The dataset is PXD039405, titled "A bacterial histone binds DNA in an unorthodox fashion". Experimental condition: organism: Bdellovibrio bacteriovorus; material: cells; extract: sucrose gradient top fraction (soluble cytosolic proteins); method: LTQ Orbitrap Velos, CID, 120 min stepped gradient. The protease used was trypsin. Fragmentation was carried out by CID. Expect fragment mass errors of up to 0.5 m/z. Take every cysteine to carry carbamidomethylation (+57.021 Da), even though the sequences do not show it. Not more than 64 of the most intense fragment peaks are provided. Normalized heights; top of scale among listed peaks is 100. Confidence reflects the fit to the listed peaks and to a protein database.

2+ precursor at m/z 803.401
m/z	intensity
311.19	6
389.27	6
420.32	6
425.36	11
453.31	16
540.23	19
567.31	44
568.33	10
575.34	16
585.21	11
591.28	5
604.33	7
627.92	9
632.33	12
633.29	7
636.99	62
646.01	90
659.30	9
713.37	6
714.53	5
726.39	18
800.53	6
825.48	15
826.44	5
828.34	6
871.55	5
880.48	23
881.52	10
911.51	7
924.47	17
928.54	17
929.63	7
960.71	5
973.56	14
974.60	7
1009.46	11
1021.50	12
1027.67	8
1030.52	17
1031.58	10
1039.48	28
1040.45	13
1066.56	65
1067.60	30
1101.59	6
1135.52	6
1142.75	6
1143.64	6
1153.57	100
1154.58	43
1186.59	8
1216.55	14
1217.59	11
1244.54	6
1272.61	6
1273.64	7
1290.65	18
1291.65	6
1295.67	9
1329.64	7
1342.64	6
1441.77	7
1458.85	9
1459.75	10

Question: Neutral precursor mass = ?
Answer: 1604.787 Da, where the mass equals 2 times (m/z − 1.00728).

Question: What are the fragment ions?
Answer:
420.32  y4
567.31  y5 +F
880.48  y8 +VVD
1009.46  y9 +E
1066.56  y10 +G
1153.57  y11 +S
1290.65  y12 +H
646.01  y12(2+)
453.31  b4
540.23  b5 +S
726.39  b7 +GE
825.48  b8 +V
924.47  b9 +V
1039.48  b10 +D
1186.59  b11 +F
1459.75  b14 +SSV
1135.52  y11-18
1272.61  y12-18
636.99  y12-18(2+)
1021.50  b10-18
1342.64  b13-18
1441.77  b14-18
568.33  y5 13C
826.44  b8 13C
881.52  y8 13C
1040.45  b10 13C
1067.60  y10 13C
1154.58  y11 13C
1291.65  y12 13C

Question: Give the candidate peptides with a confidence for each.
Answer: AMLHSGEVVDFSSVK, firm, 99%

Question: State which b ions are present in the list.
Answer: b4, b5, b7, b8, b9, b10, b11 and b14.